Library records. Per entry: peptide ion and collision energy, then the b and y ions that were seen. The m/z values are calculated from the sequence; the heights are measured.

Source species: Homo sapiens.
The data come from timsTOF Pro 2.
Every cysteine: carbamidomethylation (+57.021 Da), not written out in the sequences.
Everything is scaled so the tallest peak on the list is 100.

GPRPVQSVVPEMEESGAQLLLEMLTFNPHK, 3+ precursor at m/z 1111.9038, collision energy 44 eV
381.224;82 [y3]
495.267;76 [y4]
642.336;100 [y5]
728.405;87 [y12^2]
743.383;87 [y6]
821.463;28 [b8]
856.464;31 [y15^2]
875.925;95 [b17^2]
920.531;51 [b9]
996.496;36 [b19^2]
1053.038;58 [b20^2]
1109.580;60 [b21^2]
1116.551;61 [y9]
1239.622;27 [b23^2]
1296.164;65 [b24^2]
1346.688;45 [b25^2]

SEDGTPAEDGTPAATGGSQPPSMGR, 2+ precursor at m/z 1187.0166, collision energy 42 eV
490.178;53 [b5]
644.318;100 [y6]
787.310;30 [b8]
902.337;33 [b9]
916.431;47 [y9]
973.452;73 [y10]
1060.406;64 [b11]
1157.459;73 [b12]
1299.534;58 [b14]
1313.627;18 [y14]
1586.723;17 [y17]

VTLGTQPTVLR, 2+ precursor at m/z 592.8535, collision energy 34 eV
201.123;11 [b2]
288.203;5 [y2]
314.207;8 [b3]
371.229;11 [b4]
387.271;11 [y3]
488.319;14 [y4]
585.372;88 [y5]
600.335;11 [b6]
697.388;3 [b7]
713.430;33 [y6]
814.478;40 [y7]
871.500;100 [y8]
984.584;32 [y9]
1085.631;10 [y10]

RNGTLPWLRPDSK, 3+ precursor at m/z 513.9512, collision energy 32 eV
234.145;76 [y2]
271.151;53 [b2]
328.173;53 [b3]
413.222;100 [b7^2]
429.220;87 [b4]
446.225;37 [y4]
499.775;84 [y8^2]
542.305;45 [b5]
602.326;49 [y5]
639.357;38 [b6]
653.854;70 [b11^2]
697.370;70 [b12^2]
715.410;34 [y6]
825.437;90 [b7]
901.489;38 [y7]
938.521;11 [b8]
998.542;68 [y8]

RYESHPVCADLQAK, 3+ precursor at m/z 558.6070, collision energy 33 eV
320.172;43 [b2]
346.208;14 [y3]
385.683;36 [b6^2]
435.217;30 [b7^2]
449.214;21 [b3]
459.293;27 [y4]
501.258;41 [y9^2]
515.232;43 [b8^2]
536.246;29 [b4]
550.751;20 [b9^2]
574.320;10 [y5]
608.264;88 [b10^2]
645.357;17 [y6]
673.305;100 [b5]
770.358;20 [b6]
805.387;30 [y7]
869.426;3 [b7]
904.456;4 [y8]
1001.508;21 [y9]

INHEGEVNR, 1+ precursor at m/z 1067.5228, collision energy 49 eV
289.162;100 [y2]
365.193;20 [b3]
388.230;62 [y3]
494.236;33 [b4]
517.273;46 [y4]
551.257;32 [b5]
574.294;45 [y5]
680.300;34 [b6]
703.337;7 [y6]
779.368;41 [b7]
840.396;51 [y7]
893.411;31 [b8]
954.439;14 [y8]

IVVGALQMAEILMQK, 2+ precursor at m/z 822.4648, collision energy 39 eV
213.160;62 [b2]
312.228;39 [b3]
369.250;35 [b4]
406.212;71 [y3]
440.287;61 [b5]
519.296;100 [y4]
553.371;41 [b6]
632.380;7 [y5]
681.429;64 [b7]
761.423;38 [y6]
812.470;47 [b8]
832.460;63 [y7]
883.507;32 [b9]
963.500;63 [y8]
1012.550;30 [b10]
1091.559;57 [y9]
1204.643;25 [y10]
1238.718;19 [b12]
1332.701;35 [y12]
1431.770;76 [y13]

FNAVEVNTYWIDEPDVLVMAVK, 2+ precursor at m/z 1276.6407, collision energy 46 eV
317.218;100 [y3]
333.156;22 [b3]
448.259;80 [y4]
547.327;51 [y5]
561.267;67 [b5]
660.335;21 [b6]
660.411;43 [y6]
774.378;52 [b7]
875.426;73 [b8]
971.559;49 [y9]
1038.489;26 [b9]
1100.602;36 [y10]
1215.629;29 [y11]
1328.713;65 [y12]
1337.652;40 [b11]
1452.679;9 [b12]

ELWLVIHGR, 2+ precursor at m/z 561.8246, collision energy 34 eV
243.134;9 [b2]
369.199;18 [y3]
429.213;18 [b3]
482.283;46 [y4]
542.297;12 [b4]
581.352;100 [y5]
641.366;7 [b5]
694.436;65 [y6]
880.515;15 [y7]
891.509;7 [b7]

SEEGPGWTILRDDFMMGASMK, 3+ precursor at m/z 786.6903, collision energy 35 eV
217.082;85 [b2]
278.153;94 [y2]
346.124;42 [b3]
365.185;62 [y3]
403.146;22 [b4]
493.244;41 [y5]
500.199;38 [b5]
509.214;45 [y9^2]
557.220;38 [b6]
624.284;57 [y6]
644.778;46 [y11^2]
701.320;99 [y12^2]
755.325;29 [y7]
757.862;61 [y13^2]
802.373;24 [b14^2]
808.386;65 [y14^2]
901.425;50 [y15^2]
902.393;24 [y8]
929.936;100 [y16^2]
978.462;89 [y17^2]
1006.973;96 [y18^2]
1070.515;27 [b10]
1071.495;62 [y19^2]
1132.447;57 [y10]

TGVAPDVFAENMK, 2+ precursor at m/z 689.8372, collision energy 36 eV
258.145;29 [b3]
278.153;44 [y2]
329.182;16 [b4]
392.196;23 [y3]
426.235;20 [b5]
521.239;29 [y4]
541.262;24 [b6]
592.276;30 [y5]
640.330;17 [b7]
739.344;60 [y6]
787.398;21 [b8]
838.413;22 [y7]
953.440;33 [y8]
1050.492;100 [y9]
1121.530;15 [y10]
1220.598;9 [y11]
1277.620;13 [y12]

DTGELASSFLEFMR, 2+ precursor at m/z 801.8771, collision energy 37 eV
306.159;43 [y2]
403.146;66 [b4]
453.228;19 [y3]
516.230;30 [b5]
582.270;46 [y4]
587.267;100 [b6]
674.299;41 [b7]
695.354;30 [y5]
761.331;30 [b8]
842.423;21 [y6]
908.400;26 [b9]
929.455;36 [y7]
1016.487;46 [y8]
1087.524;80 [y9]
1200.608;34 [y10]
1297.595;32 [b12]
1329.651;6 [y11]